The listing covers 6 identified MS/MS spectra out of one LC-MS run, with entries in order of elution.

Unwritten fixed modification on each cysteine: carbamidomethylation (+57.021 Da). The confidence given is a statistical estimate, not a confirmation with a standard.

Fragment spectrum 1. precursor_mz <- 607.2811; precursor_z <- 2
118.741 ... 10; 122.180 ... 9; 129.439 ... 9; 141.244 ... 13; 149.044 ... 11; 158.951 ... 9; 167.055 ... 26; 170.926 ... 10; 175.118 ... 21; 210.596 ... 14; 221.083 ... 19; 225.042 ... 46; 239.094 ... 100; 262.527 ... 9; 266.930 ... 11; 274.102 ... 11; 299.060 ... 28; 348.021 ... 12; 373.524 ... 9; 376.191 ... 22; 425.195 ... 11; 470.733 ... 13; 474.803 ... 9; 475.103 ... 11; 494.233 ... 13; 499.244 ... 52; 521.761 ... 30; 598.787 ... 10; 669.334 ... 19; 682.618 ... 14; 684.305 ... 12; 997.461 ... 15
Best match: SEGPSSGHVGSGR - fairly high, 90%
Peak labels: 175.118 [y1], 274.102 [b3], 376.191 [y4], 470.733 [y10^2], 499.244 [y11^2], 669.334 [y7], 997.461 [y11]

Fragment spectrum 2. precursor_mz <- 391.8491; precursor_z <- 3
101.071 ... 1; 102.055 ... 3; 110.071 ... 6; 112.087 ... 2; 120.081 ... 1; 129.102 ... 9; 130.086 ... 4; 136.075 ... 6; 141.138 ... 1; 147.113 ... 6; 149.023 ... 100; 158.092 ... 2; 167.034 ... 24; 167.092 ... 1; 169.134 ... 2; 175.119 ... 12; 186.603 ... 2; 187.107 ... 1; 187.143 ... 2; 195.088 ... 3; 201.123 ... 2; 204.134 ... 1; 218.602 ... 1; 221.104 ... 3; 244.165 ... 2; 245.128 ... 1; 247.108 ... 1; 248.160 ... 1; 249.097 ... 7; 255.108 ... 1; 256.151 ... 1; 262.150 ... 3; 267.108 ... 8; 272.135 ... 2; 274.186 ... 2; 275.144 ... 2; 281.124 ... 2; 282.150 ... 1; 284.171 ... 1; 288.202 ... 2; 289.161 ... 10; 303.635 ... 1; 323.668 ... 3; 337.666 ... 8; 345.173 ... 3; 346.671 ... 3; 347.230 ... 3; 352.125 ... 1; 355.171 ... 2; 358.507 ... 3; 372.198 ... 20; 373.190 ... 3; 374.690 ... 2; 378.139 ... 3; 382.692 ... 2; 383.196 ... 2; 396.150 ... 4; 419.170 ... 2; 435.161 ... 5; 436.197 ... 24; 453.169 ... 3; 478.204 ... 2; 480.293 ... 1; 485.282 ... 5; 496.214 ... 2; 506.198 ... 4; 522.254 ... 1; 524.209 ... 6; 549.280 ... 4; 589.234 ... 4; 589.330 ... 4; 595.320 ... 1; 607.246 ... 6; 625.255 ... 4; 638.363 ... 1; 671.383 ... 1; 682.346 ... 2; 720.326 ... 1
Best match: EHEGATIM(+15.99)NR - high, 99%
Peak labels: 102.055 [a1], 110.071 [imm(H)], 112.087 [imm(R-NH3)], 158.092 [y1-NH3], 175.119 [y1], 186.603 [y3-CH4SO^2], 218.602 [y3^2], 249.097 [b2-H2O], 267.108 [b2], 272.135 [y2-NH3], 275.144 [y4^2], 289.161 [y2], 372.198 [y3-CH4SO], 378.139 [b3-H2O], 396.150 [b3], 419.170 [y3-NH3], 435.161 [b4-H2O], 436.197 [y3], 453.169 [b4], 485.282 [y4-CH4SO], 496.214 [a5], 506.198 [b5-H2O], 524.209 [b5], 549.280 [y4], 607.246 [b6-H2O], 625.255 [b6], 720.326 [b7-H2O]

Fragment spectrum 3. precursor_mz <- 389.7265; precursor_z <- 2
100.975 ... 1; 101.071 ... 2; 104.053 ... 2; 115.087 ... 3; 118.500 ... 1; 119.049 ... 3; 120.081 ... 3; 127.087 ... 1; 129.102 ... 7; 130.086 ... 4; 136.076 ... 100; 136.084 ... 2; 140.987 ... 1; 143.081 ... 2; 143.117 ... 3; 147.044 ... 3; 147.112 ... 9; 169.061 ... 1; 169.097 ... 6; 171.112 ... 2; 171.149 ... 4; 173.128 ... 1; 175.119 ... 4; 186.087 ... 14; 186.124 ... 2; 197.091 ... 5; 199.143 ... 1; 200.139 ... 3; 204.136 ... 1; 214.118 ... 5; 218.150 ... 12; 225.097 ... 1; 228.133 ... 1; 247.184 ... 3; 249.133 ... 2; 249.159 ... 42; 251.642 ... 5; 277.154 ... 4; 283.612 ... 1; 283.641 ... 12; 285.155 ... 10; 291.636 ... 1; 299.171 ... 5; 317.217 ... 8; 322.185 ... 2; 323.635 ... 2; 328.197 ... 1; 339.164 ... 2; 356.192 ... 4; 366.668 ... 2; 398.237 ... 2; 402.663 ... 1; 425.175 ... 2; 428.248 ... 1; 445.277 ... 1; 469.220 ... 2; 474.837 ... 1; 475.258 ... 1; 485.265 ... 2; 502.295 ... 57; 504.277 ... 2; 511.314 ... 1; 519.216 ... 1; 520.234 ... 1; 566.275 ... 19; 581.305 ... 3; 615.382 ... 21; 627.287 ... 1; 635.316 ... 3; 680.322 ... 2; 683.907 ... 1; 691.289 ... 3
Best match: YLGQVAK - high, 99%
Peak labels: 101.071 [imm(Q)], 129.102 [y1-H2O], 130.086 [y1-NH3], 136.076 [imm(Y)], 143.117 [internal-LG-CO], 147.112 [y1], 171.112 [internal-LG], 186.087 [internal-GQ], 200.139 [y2-H2O], 218.150 [y2], 228.133 [internal-QV], 249.159 [a2], 277.154 [b2], 285.155 [internal-GQV], 299.171 [internal-LGQ], 317.217 [y3], 356.192 [internal-GQVA], 398.237 [internal-LGQV], 428.248 [y4-NH3], 445.277 [y4], 502.295 [y5], 615.382 [y6]

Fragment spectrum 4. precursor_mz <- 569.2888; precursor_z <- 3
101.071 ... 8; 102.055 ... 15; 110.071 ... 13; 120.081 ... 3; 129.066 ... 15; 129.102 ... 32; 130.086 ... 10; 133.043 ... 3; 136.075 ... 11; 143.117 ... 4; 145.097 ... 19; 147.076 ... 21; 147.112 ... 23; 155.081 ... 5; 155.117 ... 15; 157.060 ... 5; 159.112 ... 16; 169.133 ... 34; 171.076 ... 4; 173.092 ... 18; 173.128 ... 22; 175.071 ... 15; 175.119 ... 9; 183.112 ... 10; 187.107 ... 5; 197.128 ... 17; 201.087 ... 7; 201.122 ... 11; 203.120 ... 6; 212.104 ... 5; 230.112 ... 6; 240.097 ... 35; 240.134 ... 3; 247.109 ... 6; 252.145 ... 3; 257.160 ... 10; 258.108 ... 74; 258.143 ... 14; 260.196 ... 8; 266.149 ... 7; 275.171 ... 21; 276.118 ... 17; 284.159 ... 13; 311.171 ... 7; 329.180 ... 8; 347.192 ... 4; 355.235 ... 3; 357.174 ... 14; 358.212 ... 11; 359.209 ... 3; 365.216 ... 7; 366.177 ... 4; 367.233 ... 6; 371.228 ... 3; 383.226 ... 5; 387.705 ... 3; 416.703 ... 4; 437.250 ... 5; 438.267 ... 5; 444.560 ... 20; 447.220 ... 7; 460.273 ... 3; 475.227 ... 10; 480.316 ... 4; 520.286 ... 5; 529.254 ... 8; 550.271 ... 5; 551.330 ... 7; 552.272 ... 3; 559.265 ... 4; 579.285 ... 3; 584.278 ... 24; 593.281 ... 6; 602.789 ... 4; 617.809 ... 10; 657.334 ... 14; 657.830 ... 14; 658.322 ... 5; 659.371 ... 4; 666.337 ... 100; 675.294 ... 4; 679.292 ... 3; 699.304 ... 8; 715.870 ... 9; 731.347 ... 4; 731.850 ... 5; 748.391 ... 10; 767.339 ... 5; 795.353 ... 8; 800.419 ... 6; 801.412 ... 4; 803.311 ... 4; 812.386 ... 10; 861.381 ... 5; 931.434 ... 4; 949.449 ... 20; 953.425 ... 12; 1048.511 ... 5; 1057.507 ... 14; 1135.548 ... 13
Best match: SSTVPVSVHLDHGDQK - high, 99%
Peak labels: 101.071 [imm(Q)], 110.071 [imm(H)], 129.102 [y1-H2O], 130.086 [y1-NH3], 147.076 [a2], 147.112 [y1], 157.060 [b2-H2O], 159.112 [internal-VS-CO], 169.133 [internal-VP-CO], 173.128 [internal-TV-CO], 175.071 [b2], 183.112 [internal-TV-H2O], 187.107 [internal-VS], 197.128 [internal-VP], 201.122 [internal-TV], 257.160 [y2-H2O], 258.108 [b3-H2O], 258.143 [y2-NH3], 266.149 [internal-PVS-H2O], 275.171 [y2], 276.118 [b3], 284.159 [internal-PVS], 357.174 [b4-H2O], 366.177 [internal-HLD], 383.226 [internal-VPVS], 437.250 [internal-SVHL], 447.220 [y4], 475.227 [y8^2], 520.286 [internal-PVSVH], 584.278 [y5], 617.809 [y11^2], 657.334 [y12-H2O^2], 657.830 [y12-NH3^2], 666.337 [y12^2], 699.304 [y6], 715.870 [y13^2], 812.386 [y7], 931.434 [y8-H2O], 949.449 [y8], 1048.511 [y9], 1135.548 [y10]

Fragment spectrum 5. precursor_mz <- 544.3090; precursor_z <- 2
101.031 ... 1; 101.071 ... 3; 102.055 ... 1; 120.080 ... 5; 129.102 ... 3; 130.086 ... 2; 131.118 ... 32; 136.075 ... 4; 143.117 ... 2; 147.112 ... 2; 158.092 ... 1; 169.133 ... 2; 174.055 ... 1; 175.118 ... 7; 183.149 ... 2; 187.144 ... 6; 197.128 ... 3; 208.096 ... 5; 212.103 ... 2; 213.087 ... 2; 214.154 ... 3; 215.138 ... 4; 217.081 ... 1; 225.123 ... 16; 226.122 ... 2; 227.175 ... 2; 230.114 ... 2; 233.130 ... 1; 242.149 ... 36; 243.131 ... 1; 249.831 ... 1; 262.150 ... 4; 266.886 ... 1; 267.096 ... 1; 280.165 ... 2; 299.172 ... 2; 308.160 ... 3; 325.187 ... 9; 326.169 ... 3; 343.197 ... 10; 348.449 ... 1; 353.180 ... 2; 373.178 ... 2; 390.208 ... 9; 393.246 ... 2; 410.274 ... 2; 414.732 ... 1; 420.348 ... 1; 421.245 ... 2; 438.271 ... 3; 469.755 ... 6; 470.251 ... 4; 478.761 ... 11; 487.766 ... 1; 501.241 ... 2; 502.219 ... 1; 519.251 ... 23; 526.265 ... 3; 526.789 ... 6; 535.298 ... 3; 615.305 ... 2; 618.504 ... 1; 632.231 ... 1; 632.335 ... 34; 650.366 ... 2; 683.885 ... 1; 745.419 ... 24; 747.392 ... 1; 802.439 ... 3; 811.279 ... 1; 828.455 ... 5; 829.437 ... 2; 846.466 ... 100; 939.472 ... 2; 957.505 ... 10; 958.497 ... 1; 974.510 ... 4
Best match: LQTLLEQSR - high, 99%
Peak labels: 101.071 [imm(Q)], 102.055 [imm(E)], 158.092 [y1-NH3], 175.118 [y1], 187.144 [internal-TL-CO], 197.128 [internal-TL-H2O], 212.103 [internal-QT-H2O], 214.154 [a2], 215.138 [internal-TL], 225.123 [b2-NH3], 227.175 [internal-LL], 230.114 [internal-QT], 242.149 [b2], 243.131 [internal-LE], 262.150 [y2], 308.160 [y5-NH3^2], 325.187 [b3-H2O], 326.169 [b3-NH3], 343.197 [b3], 373.178 [y3-NH3], 390.208 [y3], 414.732 [y7-H2O^2], 438.271 [b4-H2O], 478.761 [y8-H2O^2], 487.766 [y8^2], 501.241 [y4-H2O], 502.219 [y4-NH3], 519.251 [y4], 535.298 [parent-H2O^2], 615.305 [y5-NH3], 632.335 [y5], 745.419 [y6], 828.455 [y7-H2O], 829.437 [y7-NH3], 846.466 [y7], 957.505 [y8-NH3]

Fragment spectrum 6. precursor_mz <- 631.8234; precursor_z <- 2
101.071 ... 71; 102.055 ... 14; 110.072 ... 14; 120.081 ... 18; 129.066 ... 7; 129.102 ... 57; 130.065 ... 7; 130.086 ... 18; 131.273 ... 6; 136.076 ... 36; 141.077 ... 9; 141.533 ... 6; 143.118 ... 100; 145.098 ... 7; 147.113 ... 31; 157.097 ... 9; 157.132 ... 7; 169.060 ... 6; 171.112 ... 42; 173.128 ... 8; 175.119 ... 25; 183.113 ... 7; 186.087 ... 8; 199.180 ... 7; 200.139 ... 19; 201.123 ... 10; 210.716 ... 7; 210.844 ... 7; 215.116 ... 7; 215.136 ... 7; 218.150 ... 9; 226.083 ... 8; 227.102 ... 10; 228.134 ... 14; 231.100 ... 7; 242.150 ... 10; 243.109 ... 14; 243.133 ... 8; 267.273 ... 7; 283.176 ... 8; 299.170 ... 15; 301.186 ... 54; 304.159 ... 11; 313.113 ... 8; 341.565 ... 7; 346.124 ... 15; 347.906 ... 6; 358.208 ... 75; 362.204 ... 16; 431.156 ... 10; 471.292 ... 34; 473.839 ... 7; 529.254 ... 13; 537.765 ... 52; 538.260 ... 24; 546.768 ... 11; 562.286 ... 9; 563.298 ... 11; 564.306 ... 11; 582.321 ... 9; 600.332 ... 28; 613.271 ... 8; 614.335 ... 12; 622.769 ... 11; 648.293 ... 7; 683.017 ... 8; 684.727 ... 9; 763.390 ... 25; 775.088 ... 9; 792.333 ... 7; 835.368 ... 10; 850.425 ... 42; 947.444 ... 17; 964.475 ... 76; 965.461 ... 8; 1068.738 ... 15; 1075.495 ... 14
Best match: GLQNSYELGPGK - high, 99%
Peak labels: 101.071 [imm(Q)], 102.055 [imm(E)], 129.102 [y1-H2O], 130.086 [y1-NH3], 136.076 [imm(Y)], 143.118 [a2], 147.113 [y1], 171.112 [b2], 215.136 [internal-EL-CO], 242.150 [internal-LQ], 243.109 [internal-QN], 243.133 [internal-EL], 283.176 [y3-H2O], 299.170 [b3], 301.186 [y3], 358.208 [y4], 471.292 [y5], 537.765 [y10-H2O^2], 538.260 [y10-NH3^2], 546.768 [y10^2], 582.321 [y6-H2O], 600.332 [y6], 763.390 [y7], 850.425 [y8], 947.444 [y9-NH3], 964.475 [y9], 1075.495 [y10-NH3]

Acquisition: Source organism: Marchantia polymorpha. The sample: run type: fraction series; material: thallus with rhizoids; pooled conditions: Tak-1, Tak-2, Mpfer-1, Mpmri-1; extract: strong cation exchange fractionation; fraction: SCX fraction 7. The protease used was trypsin. MS/MS on Q Exactive Plus, fragmentation by HCD.